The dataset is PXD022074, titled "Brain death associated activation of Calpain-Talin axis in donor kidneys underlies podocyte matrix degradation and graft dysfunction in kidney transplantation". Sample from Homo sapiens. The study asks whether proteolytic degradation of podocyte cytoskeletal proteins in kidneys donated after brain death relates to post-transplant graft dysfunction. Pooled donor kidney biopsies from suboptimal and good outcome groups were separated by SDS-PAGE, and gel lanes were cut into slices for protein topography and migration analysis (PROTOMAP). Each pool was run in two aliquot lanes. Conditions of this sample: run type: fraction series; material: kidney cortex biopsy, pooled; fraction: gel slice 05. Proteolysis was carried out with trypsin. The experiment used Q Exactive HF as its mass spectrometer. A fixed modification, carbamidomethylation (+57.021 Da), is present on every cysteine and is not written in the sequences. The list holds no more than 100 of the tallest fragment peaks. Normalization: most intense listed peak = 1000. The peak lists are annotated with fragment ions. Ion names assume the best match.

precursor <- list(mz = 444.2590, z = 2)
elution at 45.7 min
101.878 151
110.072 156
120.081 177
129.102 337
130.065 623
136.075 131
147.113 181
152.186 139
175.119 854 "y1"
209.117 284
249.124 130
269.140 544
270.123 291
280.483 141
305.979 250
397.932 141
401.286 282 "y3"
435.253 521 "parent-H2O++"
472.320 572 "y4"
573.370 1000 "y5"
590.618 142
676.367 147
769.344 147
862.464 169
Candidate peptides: {"QWTALIR": "85%", "none of these": "15%"}
Mods: none | Molecular formula: C41H66N12O10 | Share of listed intensity explained: 43% | Cleavages seen: 4 of 6 | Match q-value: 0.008 | Taxon: Homo sapiens | Precursor neutral mass: 886.503 Da | Order taken from the database: Q1-W2